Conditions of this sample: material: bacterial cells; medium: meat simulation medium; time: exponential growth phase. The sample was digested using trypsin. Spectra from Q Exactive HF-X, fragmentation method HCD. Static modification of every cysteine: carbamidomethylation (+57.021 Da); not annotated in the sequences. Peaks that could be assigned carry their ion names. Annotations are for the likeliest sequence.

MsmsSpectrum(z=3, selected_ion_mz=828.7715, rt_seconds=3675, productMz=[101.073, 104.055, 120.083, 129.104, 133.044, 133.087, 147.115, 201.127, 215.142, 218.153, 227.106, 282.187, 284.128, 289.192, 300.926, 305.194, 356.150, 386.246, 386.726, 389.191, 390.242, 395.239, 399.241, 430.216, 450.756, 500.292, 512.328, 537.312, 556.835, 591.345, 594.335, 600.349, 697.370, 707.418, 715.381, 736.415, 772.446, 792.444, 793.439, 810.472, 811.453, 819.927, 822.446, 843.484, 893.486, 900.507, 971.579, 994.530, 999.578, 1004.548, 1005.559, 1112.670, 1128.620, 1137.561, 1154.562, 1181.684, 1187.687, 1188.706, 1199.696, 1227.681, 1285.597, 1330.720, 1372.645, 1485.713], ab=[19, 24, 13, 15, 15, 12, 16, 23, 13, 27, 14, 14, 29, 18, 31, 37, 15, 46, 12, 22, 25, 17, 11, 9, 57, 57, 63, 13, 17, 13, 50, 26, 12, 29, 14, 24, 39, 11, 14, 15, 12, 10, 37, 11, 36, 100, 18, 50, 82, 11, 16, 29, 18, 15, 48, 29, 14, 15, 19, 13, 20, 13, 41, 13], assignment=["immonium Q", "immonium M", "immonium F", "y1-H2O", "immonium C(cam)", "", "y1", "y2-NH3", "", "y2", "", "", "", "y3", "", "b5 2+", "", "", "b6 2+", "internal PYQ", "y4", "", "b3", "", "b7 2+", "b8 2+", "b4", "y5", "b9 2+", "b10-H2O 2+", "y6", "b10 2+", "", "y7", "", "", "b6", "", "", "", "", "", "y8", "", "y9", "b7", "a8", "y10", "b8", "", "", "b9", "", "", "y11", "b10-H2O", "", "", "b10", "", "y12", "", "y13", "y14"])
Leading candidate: RLELPYQVLSMCTADLGFTAAK 99%
PTMs: only the fixed ones | Precursor mass error: +15.0 ppm | Share of listed intensity explained: 73% | Backbone bonds with an ion: 19 of 21 | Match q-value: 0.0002 | Protein match: Serine--tRNA ligase (serS, A0A1D2L135) | Protein positions: 312-333 | Species: Brochothrix thermosphacta | Precursor neutral mass: 2483.293 Da